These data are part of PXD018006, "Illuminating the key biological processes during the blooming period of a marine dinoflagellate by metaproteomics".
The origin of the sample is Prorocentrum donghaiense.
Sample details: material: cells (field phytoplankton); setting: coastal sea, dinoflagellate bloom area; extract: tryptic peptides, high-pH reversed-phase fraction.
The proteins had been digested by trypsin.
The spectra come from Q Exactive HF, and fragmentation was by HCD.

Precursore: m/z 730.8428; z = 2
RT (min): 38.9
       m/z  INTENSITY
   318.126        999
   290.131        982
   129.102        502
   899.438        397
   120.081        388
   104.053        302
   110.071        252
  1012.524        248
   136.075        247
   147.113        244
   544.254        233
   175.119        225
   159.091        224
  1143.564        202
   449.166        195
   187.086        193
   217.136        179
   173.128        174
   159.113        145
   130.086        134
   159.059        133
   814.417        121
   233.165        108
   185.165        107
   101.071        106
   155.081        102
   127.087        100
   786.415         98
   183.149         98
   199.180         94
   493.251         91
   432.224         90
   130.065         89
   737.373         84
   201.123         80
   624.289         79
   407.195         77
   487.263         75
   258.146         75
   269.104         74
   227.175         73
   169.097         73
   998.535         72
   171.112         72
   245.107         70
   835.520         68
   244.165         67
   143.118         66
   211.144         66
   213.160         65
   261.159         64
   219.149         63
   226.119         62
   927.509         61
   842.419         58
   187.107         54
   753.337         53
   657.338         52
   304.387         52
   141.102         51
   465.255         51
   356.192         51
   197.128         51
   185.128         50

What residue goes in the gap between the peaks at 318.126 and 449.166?
The spacing comes out at 131.040. That corresponds to methionine (M), residue mass 131.040.

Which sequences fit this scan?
{"MWMIGGQIHMEK": "99%"}

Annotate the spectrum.
101.07: imm. Q
104.05: imm. M
110.07: imm. H
129.10: y1-H2O
130.09: y1-NH3
143.12: IG-CO internal
147.11: y1
159.09: imm. W
171.11: IG internal
258.15: y2-H2O
269.10: HM internal
290.13: a2
318.13: b2
356.19: IGGQ internal
407.20: y3
449.17: b3
544.25: y4
657.34: y5
842.42: y7
899.44: y8
1012.52: y9
1143.56: y10

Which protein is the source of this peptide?
PRP1 splicing factor N-terminal domain-containing protein (PCOR1329_LOCUS30901, A0ABN9SMP7, Prorocentrum cordatum), residues 832 to 843; number of other genes with the same peptide: 1.